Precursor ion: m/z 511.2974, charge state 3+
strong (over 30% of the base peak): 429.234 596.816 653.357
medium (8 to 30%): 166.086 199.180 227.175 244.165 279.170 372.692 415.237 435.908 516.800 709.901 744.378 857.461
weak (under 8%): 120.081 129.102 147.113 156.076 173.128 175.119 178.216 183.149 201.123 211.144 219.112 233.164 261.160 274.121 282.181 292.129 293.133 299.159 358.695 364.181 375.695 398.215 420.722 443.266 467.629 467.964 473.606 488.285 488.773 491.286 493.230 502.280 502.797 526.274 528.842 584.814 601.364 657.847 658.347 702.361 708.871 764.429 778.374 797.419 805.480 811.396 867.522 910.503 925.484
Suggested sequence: IILC[Carbamidomethyl]FSPVGRTLR
Probability: 99%
Modifications: carbamidomethylation on C4
Elemental formula: C69H118N20O17S
Matched intensity: 47%
Bond coverage: 6 of 12
Observed mass: 1530.870 Da
Order taken from the database: S6-L12
Fragment assignments: immonium F = 120.081, y1 = 175.119, a2 = 199.180, b2 = 227.175, internal LC[Carbamidomethyl] = 274.121, y10+++ = 398.215, y11+++ = 435.908, y8++ = 443.266, y9++ = 516.800, y10++ = 596.816, y11++ = 653.357, y12++ = 709.901, y8-H2O = 867.522

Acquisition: Recorded for this sample: run type: standard. The method of fragmentation was HCD. These are synthetic peptides, not a digest.